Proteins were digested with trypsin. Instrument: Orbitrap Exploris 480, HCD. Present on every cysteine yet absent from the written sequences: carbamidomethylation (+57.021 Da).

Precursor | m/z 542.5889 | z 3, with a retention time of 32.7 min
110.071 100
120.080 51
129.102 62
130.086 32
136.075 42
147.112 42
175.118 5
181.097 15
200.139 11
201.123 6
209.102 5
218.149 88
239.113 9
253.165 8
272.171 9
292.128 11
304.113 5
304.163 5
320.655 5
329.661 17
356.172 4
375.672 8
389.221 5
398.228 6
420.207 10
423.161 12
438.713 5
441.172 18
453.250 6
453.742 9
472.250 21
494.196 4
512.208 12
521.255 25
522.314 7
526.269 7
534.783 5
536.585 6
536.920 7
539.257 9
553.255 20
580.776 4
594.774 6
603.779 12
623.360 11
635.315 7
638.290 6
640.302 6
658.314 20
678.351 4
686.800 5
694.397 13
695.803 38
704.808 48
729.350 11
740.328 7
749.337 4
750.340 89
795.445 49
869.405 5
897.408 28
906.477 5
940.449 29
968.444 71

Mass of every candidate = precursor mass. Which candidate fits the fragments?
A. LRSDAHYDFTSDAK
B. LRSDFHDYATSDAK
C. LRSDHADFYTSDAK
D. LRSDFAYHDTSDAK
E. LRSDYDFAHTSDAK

Which one? E, LRSDYDFAHTSDAK.

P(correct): 99%
Identified fragments: 110.071 = Imm-H; 120.080 = Imm-F; 129.102 = y1-H2O; 130.086 = y1-NH3; 136.075 = Imm-Y; 147.112 = y1; 200.139 = y2-H2O; 201.123 = y2-NH3; 209.102 = int AH; 218.149 = y2; 239.113 = int HT; 253.165 = b2-NH3; 304.113 = int TSD; 320.655 = y6-H2O 2+; 329.661 = y6 2+; 356.172 = y7-H2O 2+; 375.672 = b6 2+; 420.207 = y4; 438.713 = y8 2+; 441.172 = int HTSD; 472.250 = b4; 521.255 = y5; 536.585 = precursor-H2O 3+; 536.920 = precursor-H2O 3+ isotope; 553.255 = b9 2+; 594.774 = b10-H2O 2+; 603.779 = b10 2+; 635.315 = b5; 638.290 = b11-H2O 2+; 640.302 = y6-H2O; 658.314 = y6; 695.803 = b12-H2O 2+; 704.808 = b12 2+; 729.350 = y7; 740.328 = b13 2+; 750.340 = b6; 897.408 = b7; 940.449 = a8; 968.444 = b8